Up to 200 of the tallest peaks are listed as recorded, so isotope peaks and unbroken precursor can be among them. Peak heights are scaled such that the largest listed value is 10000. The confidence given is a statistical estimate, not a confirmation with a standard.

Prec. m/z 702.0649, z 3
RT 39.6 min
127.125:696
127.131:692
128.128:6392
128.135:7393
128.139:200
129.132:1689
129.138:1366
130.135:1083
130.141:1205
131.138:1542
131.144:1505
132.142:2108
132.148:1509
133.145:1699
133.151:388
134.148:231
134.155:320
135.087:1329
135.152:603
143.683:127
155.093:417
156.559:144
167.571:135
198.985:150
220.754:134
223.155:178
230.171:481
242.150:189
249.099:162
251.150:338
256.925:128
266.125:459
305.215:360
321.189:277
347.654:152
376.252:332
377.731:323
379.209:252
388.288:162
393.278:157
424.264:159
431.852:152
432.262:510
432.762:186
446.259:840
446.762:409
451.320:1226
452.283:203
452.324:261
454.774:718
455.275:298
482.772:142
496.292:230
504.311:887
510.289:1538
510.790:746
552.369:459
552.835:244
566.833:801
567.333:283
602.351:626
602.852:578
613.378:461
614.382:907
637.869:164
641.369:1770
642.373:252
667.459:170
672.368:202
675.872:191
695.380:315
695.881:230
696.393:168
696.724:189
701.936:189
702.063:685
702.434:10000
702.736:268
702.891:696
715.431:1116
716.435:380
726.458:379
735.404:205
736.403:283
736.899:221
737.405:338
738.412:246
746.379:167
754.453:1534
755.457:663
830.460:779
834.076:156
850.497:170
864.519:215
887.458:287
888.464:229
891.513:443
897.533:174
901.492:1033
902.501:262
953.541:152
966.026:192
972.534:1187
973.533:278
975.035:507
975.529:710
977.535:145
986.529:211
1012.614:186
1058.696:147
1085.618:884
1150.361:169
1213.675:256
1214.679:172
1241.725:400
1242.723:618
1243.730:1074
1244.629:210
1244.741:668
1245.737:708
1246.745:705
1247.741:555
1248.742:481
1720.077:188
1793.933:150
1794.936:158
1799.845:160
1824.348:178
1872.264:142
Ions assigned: tag reporter 128.135, tag reporter 128.128, tag reporter 132.142, b3 641.369, tag reporter 133.145, tag reporter 129.132, tag reporter 131.138, b6^2+ 510.289, b4 754.453, tag reporter 132.148, tag reporter 131.144, tag reporter 129.138, y1 451.320, tag reporter 130.141, y6 972.534, y3 715.431, tag reporter 130.135, y5 901.492, y2 614.382, b2 504.311, y7 1085.618, b5^2+ 446.259, b7^2+ 566.833, y4 830.460, b6^2+ 13C 510.790, tag reporter 127.125, tag reporter 127.131, parent^3+ 702.063, b4 13C 755.457, b8^2+ 602.351, tag reporter 135.152, b8^2+ 13C 602.852, a3 613.378, internal QH 266.125, b5 891.513, b5^2+ 13C 446.762, tag reporter 133.151, y3 13C 716.435, a4 726.458, tag ion 305.215, internal HL 251.150, b1 376.252, b4^2+ 377.731, tag reporter 134.155, b10^2+ 695.380, b7^2+ 13C 567.333, y6 13C 973.533, b3^2+ 321.189, y5 13C 902.501, y1 13C 452.324, y8 1213.675, internal QHL 379.209, b3 13C 642.373, tag reporter 134.148, b10^2+ 13C 695.881, tag reporter 128.139, y9^2+ 675.872, internal QL 242.150, parent-17^3+ 13C 696.724, internal HL-28 223.155, y8 13C 1214.679, parent-17^3+ 696.393, b9^2+ 637.869
Interpretation: [TMTpro]-AQHLHQLAADTYK[TMTpro]
Confidence: 99%
Calculated mass: 2103.1722 Da; Intensity explained: 65%; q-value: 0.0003

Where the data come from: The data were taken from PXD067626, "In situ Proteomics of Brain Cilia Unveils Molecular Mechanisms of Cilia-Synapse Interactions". The sample was prepared from Mus musculus. Experimental condition: extract: streptavidin-enriched biotinylated proteins; fraction: fraction 7. The proteins were cleaved with trypsin. The fragmentation method was HCD.